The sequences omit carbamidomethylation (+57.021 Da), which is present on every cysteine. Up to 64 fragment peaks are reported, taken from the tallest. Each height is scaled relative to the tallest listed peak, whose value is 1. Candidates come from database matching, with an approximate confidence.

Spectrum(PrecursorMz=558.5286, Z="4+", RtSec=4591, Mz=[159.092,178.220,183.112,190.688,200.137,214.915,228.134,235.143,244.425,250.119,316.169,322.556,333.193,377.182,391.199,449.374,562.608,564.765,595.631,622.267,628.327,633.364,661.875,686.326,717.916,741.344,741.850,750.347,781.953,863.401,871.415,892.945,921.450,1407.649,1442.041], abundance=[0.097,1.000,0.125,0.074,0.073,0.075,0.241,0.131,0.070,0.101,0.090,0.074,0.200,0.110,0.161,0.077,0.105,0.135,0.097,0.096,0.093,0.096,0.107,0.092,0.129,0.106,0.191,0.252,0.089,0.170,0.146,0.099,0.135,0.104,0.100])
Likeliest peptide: LNYVK(+114.04)EELHQLQCEWK
Certainty: high, 99%
Formula: C99H151N27O30S; Theoretical neutral mass: 2230.0841 Da; Precursor mass error: +0.5 ppm; Matched intensity: 41%; Bond coverage: 8 of 15; Source protein: Midasin (MDN1, Q9NU22); Location: 3251-3266; Observed mass: 2230.085 Da; Order not shown by the fragments: L1-N2, E6-L8, H9-Q10, L11-Q12, C13-E14, W15-K16
Interpreted peaks: imm(W) = 159.09, a2 = 200.14, b2 = 228.13, y2-NH3 = 316.17, y2 = 333.19, internal NYV = 377.18, b3 = 391.20, y8++ = 564.77, y4 = 622.27, y11-H2O++ = 741.34, y11-NH3++ = 741.85, y11++ = 750.35, y6 = 863.40, y12++ = 871.42

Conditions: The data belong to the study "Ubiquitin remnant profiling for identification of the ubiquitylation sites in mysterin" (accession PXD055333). The sample was prepared from Homo sapiens. The sample: strain: HEK293T; material: cells; genotype: mysterin ATPase mutant (K2426A/K2775A) overexpression; extract: K-ε-GG ubiquitin remnant peptide enrichment. Digested with trypsin. Which instrument and fragmentation? Orbitrap Fusion Lumos and HCD.